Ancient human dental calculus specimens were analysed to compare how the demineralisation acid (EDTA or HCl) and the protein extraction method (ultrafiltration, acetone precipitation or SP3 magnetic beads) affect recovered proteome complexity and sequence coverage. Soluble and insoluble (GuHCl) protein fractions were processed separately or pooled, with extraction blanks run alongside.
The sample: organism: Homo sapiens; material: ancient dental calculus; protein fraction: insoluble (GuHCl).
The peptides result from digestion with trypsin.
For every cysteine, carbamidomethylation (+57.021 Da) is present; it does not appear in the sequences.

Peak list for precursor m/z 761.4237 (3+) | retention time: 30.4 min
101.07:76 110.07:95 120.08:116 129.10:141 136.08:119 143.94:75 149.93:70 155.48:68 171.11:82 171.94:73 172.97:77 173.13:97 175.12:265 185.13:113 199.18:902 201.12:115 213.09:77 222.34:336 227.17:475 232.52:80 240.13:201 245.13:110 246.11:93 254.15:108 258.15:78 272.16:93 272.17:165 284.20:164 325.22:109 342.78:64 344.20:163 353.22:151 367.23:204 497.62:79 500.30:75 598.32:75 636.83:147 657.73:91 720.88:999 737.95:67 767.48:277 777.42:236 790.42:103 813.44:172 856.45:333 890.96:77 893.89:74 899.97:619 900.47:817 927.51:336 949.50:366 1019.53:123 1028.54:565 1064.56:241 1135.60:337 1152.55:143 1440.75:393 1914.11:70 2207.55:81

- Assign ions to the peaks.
  y1 +R = 175.12; y2 +P = 272.17; y7 = 767.48; y8 +C = 927.51; y9 +H = 1064.56; y10 +A = 1135.60; y11^2 +H = 636.83; y13 +PA = 1440.75; y13^2 = 720.88; y14^2 +L = 777.42; y16^2 +SA = 856.45; y17^2 +S = 899.97; y18^2 +V = 949.50; y20^2 +GT = 1028.54; b2 +LL = 227.17; b3 +G = 284.20; y17-18^2 = 890.96; y20-18^2 = 1019.53; b4-18 = 367.23; a2 = 199.18; int LG = 171.11; int TV-28 = 173.13; int AL = 185.13; int TV = 201.12; int GTV-18 = 240.13; int SSA = 246.11; int LGT-18 = 254.15; int GTV = 258.15; int LGT = 272.16; int ALPA = 353.22; Imm-H = 110.07; y17^2 M+1 = 900.47

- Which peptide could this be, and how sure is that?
    LLGTVSSALPAHAHCPTVVVPR | 0.99

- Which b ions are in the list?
  b2 and b3.